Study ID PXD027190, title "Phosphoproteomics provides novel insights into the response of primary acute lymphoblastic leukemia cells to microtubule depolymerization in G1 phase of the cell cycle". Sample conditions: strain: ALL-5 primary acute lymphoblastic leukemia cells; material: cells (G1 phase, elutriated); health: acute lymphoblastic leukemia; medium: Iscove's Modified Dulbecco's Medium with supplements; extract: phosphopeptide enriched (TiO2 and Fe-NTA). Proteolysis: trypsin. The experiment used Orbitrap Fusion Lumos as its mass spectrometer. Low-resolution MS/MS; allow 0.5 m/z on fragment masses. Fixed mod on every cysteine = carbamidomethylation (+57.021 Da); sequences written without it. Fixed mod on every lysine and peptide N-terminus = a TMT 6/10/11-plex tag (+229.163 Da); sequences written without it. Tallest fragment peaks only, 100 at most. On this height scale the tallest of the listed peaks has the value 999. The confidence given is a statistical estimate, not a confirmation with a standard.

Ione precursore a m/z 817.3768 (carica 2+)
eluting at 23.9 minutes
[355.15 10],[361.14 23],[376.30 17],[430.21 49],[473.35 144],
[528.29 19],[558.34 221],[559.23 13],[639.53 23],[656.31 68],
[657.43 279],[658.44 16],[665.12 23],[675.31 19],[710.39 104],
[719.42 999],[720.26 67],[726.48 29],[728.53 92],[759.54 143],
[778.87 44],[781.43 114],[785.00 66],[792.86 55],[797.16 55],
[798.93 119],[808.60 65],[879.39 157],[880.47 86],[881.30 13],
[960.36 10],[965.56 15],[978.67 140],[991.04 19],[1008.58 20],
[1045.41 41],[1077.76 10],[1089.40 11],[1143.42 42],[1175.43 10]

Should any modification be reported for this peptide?
Yes. To report: phosphorylation on S2 and phosphorylation on S6.

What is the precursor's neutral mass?
1632.739 Da, obtained as 2 × (m/z − 1.00728).

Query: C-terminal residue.
The residue is lysine (K).

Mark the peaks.
376.30  y1 +K
473.35  y2 +P
657.43  y4 +PS
978.67  y7 +PGS(+79.97)
361.14  b1 +M
656.31  b3 +S(+79.97)Q
726.48  y5-H3PO4
1008.58  y8-H3PO4
430.21  b2-H3PO4
558.34  b3-H3PO4
879.39  b6-H3PO4
1143.42  b8-H2O
808.60  precursor-H2O++
559.23  b3-H3PO4 13C
658.44  y4 13C

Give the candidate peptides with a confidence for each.
MS(+79.97)QPGS(+79.97)PSPK
Posterior probability: 90%
Alternatives: MS(+79.97)QPGSPS(+79.97)PK 5%

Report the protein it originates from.
Chromodomain-helicase-DNA-binding protein 4 (CHD4, Q14839), residues 1530 to 1539.

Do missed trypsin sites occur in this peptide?
No missed sites.

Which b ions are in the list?
b1 and b3.

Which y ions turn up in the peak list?
y1, y2, y4 and y7.